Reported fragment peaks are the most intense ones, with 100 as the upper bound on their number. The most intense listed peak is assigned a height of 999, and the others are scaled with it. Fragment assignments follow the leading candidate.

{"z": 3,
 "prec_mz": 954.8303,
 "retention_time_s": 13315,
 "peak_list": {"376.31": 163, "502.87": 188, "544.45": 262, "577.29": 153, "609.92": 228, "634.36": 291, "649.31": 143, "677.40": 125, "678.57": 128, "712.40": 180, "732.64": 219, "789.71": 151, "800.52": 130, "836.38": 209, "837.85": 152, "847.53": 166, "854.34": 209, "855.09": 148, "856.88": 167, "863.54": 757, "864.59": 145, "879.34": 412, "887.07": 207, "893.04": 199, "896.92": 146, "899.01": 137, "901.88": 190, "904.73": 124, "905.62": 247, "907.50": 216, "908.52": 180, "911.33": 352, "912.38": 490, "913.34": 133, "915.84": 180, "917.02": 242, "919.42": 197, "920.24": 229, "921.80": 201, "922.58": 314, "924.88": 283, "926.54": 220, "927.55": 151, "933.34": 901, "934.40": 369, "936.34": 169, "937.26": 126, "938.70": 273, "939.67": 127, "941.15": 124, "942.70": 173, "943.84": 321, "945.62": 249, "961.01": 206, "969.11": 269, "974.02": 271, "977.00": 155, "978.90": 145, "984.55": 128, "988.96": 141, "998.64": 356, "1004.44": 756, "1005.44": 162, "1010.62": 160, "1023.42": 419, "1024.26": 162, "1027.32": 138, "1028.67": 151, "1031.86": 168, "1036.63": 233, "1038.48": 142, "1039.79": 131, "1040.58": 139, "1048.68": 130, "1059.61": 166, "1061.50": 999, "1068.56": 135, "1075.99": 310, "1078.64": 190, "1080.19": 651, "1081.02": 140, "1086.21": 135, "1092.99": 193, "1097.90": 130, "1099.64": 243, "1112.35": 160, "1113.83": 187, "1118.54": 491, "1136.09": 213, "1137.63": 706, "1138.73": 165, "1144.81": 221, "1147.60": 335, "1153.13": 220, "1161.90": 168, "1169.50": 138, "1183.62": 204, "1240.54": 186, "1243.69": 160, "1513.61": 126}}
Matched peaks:
502.87: b8²⁺
712.40: y6
863.54: b14²⁺
879.34: y15²⁺
905.62: b7
911.33: b23³⁺
912.38: b15²⁺
1004.44: b8
1005.44: b8 isotope
1040.58: y9
1075.99: b18²⁺
1097.90: y19²⁺
1137.63: y10
1138.73: y10 isotope
1144.81: b19²⁺
1513.61: y13
Matches:
1. [TMT6plex]-AALPSHVVTMLDNFPTNLHPMSQL (firm)
Modified residues: a TMT 6/10/11-plex tag on the N-terminus
Molecular formula: C125[13C]4H205N32[15N]O36S2
Explained intensity: 23%
Cleavages seen: 10 of 23
Measured neutral mass: 2861.469 Da
Specificity: one end was not made by the enzyme
Stretches of unproven order: A1-S5, H6-V7, M10-L11, D12-F14, T16-L18, P20-Q23

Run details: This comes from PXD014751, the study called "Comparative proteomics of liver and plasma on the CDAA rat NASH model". Species: Rattus norvegicus. Experimental condition: strain: Han Wistar (RjHan:WI); time: 12 weeks on diet; diet: CDAA and CSAA animals mixed in one TMT plex. Proteins were subjected to digestion with trypsin. Spectra were acquired by CID fragmentation; the instrument was Orbitrap Fusion Lumos. Fragments were measured at unit resolution, so match them within 0.5 m/z.